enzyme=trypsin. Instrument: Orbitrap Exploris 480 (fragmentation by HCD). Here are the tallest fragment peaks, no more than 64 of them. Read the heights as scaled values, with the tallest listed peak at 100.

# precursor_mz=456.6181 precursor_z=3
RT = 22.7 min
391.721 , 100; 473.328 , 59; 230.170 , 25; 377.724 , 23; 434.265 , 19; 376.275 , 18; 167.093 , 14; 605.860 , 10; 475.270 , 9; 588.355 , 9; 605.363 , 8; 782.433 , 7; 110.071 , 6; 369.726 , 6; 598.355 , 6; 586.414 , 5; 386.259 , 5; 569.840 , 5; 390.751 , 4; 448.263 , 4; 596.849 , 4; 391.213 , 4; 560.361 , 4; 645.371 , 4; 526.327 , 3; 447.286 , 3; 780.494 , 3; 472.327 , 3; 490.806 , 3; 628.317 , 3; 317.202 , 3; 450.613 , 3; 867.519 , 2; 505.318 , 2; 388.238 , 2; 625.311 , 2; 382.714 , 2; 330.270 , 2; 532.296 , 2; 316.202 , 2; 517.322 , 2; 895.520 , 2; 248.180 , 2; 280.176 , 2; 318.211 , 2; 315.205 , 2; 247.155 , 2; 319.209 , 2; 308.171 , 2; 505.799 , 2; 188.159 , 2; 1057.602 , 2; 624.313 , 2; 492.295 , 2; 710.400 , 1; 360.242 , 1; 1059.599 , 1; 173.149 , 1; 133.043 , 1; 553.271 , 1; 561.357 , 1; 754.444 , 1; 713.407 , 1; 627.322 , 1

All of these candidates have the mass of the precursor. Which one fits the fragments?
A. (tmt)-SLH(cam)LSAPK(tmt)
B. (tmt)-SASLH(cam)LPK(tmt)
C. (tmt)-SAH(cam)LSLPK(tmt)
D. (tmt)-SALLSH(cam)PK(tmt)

Answer: B ((tmt)-SASLH(cam)LPK(tmt)).

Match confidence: probable
Peak annotations: [(376.275, "y1 +K(tmt)"), (473.328, "y2 +P"), (586.414, "y3 +L"), (780.494, "y4 +H(cam)"), (390.751, "y4²⁺"), (447.286, "y5²⁺ +L"), (490.806, "y6²⁺ +S"), (526.327, "y7²⁺ +A"), (317.202, "b1 +(tmt)-S"), (388.238, "b2 +A"), (475.270, "b3 +S"), (588.355, "b4 +L"), (782.433, "b5 +H(cam)"), (391.721, "b5²⁺"), (895.520, "b6 +L"), (448.263, "b6²⁺"), (517.322, "y7-H2O²⁺"), (382.714, "b5-H2O²⁺"), (360.242, "a2"), (560.361, "a4"), (754.444, "a5"), (867.519, "a6"), (450.613, "prec-H2O³⁺"), (280.176, "LH(cam)-CO internal"), (308.171, "LH(cam) internal"), (110.071, "immonium H"), (230.170, "tag ion")]